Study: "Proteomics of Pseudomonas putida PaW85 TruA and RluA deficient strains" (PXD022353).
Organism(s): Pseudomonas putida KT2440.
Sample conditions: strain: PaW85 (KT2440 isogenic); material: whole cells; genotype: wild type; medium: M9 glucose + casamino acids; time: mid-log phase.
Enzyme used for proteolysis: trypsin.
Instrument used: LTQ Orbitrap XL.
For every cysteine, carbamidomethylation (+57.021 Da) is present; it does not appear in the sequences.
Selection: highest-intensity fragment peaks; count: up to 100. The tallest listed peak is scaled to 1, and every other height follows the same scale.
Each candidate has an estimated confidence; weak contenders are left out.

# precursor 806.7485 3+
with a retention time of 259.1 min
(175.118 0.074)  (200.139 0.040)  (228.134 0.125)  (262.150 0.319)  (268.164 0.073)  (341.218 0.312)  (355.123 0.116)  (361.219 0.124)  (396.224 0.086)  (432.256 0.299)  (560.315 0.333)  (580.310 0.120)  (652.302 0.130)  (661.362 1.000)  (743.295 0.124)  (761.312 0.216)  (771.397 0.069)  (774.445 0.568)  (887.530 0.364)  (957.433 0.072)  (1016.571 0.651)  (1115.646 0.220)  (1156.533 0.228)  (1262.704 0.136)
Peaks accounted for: 175.118 = y1 +R; 262.150 = y2 +S; 361.219 = y3 +V; 432.256 = y4 +A; 560.315 = y5 +Q; 661.362 = y6 +T; 774.445 = y7 +L; 887.530 = y8 +L; 1016.571 = y9 +E; 1115.646 = y10 +V; 1262.704 = y11 +F; 761.312 = b8; 957.433 = b10 +PV; 1156.533 = b12 +AQ; 355.123 = b4-H2O; 743.295 = b8-H2O; 268.164 = int. PVA; 396.224 = int. PVAQ
Top candidate: EGADLGSMPVAQFVELLTQAVSR, probability 0.99
Modifications: none; Elemental formula: C105H172N28O35S; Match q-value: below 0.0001; Species: Pseudomonas putida; Observed mass: 2417.224 Da